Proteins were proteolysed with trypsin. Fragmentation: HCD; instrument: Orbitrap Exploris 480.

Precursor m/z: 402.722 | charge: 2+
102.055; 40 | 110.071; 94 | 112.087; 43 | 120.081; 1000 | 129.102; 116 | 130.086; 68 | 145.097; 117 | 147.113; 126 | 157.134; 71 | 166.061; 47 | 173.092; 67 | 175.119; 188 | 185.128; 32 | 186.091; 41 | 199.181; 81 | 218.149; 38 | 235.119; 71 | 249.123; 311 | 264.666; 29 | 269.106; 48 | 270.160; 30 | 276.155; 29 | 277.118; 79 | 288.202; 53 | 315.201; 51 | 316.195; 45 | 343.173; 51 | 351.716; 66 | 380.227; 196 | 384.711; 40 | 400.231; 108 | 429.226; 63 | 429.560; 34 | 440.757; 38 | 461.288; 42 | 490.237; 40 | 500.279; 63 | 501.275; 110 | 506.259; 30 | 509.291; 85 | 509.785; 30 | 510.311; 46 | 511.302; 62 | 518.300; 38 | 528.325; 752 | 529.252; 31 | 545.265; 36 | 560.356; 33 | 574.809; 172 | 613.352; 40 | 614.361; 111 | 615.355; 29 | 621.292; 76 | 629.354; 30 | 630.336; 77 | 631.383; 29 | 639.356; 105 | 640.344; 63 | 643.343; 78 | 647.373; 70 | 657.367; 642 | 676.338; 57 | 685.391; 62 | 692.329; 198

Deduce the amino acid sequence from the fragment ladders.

From precursor m/z 402.722 and charge 2+, the neutral mass comes to 803.429 Da.

Starting from water plus a proton (19.018), the y series reads from the C-terminus:
y1 147.113: +128.095 = K
y2 218.149: +71.036 = A
y3 315.201: +97.052 = P
y5 528.325: +213.124 = a gap consistent with G + R, or N + V
y6 657.367: +129.042 = E
From the final y ion to the full peptide (MH+): 147.07 = F

b series (read from the N-terminus; start 1.007, a proton):
b2 277.118: +276.111 = a gap consistent with E + F
b4 490.237: +213.119 = a gap consistent with G + R, or N + V
Last b ion to whole peptide (MH+, less water): 296.19 = a gap (residues unknown)

Reading, N- to C-terminus: FE(213.119 Da)PAK (unresolved stretches are given as masses).

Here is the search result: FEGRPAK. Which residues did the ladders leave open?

GR weighs 213.123, for the gap of 213.119.
Calculated mass 803.429 Da; observed 803.429 Da.

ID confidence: high, 95%
Explained peaks:
147.113	y1
218.149	y2
315.201	y3
528.325	y5
264.666	y5^2
657.367	y6
277.118	b2
490.237	b4
129.102	y1-H2O
130.086	y1-NH3
511.302	y5-NH3
639.356	y6-H2O
640.344	y6-NH3
249.123	a2
343.173	internal EGR
102.055	Imm-E
112.087	Imm-R-NH3
120.081	Imm-F